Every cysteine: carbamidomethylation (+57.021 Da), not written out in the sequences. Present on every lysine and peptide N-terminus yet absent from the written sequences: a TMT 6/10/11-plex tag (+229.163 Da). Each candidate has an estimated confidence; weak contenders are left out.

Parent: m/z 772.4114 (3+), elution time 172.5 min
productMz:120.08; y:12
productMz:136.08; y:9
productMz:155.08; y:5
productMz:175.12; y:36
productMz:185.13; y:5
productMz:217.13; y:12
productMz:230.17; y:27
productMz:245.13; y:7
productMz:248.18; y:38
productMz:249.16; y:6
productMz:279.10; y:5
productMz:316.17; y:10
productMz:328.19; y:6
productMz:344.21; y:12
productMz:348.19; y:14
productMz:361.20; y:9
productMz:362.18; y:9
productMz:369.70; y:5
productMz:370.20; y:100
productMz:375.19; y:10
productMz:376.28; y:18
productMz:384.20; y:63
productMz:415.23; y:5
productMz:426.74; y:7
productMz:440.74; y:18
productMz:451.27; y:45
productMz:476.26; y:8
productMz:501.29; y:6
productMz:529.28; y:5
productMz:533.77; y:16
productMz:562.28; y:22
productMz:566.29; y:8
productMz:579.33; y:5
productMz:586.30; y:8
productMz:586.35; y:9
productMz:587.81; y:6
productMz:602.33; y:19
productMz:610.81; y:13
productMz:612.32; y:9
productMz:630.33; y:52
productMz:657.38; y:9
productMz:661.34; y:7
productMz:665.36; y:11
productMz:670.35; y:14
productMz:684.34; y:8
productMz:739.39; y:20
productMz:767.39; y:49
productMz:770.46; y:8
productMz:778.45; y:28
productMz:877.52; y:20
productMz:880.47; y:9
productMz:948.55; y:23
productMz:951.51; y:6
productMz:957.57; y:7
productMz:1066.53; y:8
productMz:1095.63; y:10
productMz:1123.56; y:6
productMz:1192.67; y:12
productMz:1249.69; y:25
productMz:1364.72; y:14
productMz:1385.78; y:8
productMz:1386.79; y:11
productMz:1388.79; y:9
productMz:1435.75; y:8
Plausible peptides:
#1 Q(-nh3)STTHLADGPFAVLVDYIR (fair, 70%)
#2 something else (speculative, 30%)
Neutral mass: 2314.212 Da
Peak annotations:
productMz:120.08; y:12; ann:immonium F
productMz:136.08; y:9; ann:immonium Y
productMz:155.08; y:5; ann:int(GP)
productMz:175.12; y:36; ann:y1
productMz:185.13; y:5; ann:int(LA)
productMz:217.13; y:12; ann:int(PF-28)
productMz:230.17; y:27; ann:tag ion
productMz:245.13; y:7; ann:int(PF)
productMz:248.18; y:38; ann:none
productMz:249.16; y:6; ann:none
productMz:279.10; y:5; ann:int(DY)
productMz:316.17; y:10; ann:int(PFA)
productMz:328.19; y:6; ann:int(LVD)
productMz:344.21; y:12; ann:none
productMz:348.19; y:14; ann:none
productMz:361.20; y:9; ann:none
productMz:362.18; y:9; ann:none
productMz:369.70; y:5; ann:none
productMz:370.20; y:100; ann:none
productMz:375.19; y:10; ann:b5-18(2+)
productMz:376.28; y:18; ann:none
productMz:384.20; y:63; ann:b5(2+)
productMz:415.23; y:5; ann:int(PFAV)
productMz:426.74; y:7; ann:none
productMz:440.74; y:18; ann:b6(2+)
productMz:451.27; y:45; ann:y3
productMz:476.26; y:8; ann:b7(2+)
productMz:501.29; y:6; ann:a3
productMz:529.28; y:5; ann:b3
productMz:533.77; y:16; ann:b8(2+)
productMz:562.28; y:22; ann:b9(2+)
productMz:566.29; y:8; ann:y4
productMz:579.33; y:5; ann:none
productMz:586.30; y:8; ann:none
productMz:586.35; y:9; ann:none
productMz:587.81; y:6; ann:none
productMz:602.33; y:19; ann:a4
productMz:610.81; y:13; ann:b10(2+)
productMz:612.32; y:9; ann:b4-18
productMz:630.33; y:52; ann:b4
productMz:657.38; y:9; ann:none
productMz:661.34; y:7; ann:none
productMz:665.36; y:11; ann:y5
productMz:670.35; y:14; ann:none
productMz:684.34; y:8; ann:b11(2+)
productMz:739.39; y:20; ann:a5
productMz:767.39; y:49; ann:b5
productMz:770.46; y:8; ann:none
productMz:778.45; y:28; ann:y6
productMz:877.52; y:20; ann:y7
productMz:880.47; y:9; ann:b6
productMz:948.55; y:23; ann:y8
productMz:951.51; y:6; ann:b7
productMz:957.57; y:7; ann:none
productMz:1066.53; y:8; ann:b8
productMz:1095.63; y:10; ann:y9
productMz:1123.56; y:6; ann:b9
productMz:1192.67; y:12; ann:y10
productMz:1249.69; y:25; ann:y11
productMz:1364.72; y:14; ann:y12
productMz:1385.78; y:8; ann:none
productMz:1386.79; y:11; ann:none
productMz:1388.79; y:9; ann:none
productMz:1435.75; y:8; ann:y13

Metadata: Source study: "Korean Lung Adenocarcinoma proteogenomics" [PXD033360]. The sample material stems from Homo sapiens. Recorded for this sample: material: lung tissue; clinical group: never-smoker lung adenocarcinoma without EGFR or ALK alteration; extract: tryptic peptides, high-pH reversed-phase fraction, global proteome; fraction: 12. The proteins had been digested by trypsin. Acquisition: HCD on Q Exactive.